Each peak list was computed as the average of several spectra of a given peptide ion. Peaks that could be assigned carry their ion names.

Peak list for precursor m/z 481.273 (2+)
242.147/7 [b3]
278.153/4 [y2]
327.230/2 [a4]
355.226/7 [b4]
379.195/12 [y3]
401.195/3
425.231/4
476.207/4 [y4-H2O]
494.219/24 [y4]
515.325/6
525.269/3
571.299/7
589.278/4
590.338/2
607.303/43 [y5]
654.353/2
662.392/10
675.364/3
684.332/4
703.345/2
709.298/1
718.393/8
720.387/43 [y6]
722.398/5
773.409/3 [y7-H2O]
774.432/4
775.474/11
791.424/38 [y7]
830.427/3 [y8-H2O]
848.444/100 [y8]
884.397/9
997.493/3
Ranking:
1. LGALLDTMK	very strong, 99%
PTMs: none
Calculated monoisotopic mass: 960.5314 Da
Cleavages seen: 7 of 8
Stretches of unproven order: M8-K9

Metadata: The sample derives from Zea mays. These are CID spectra.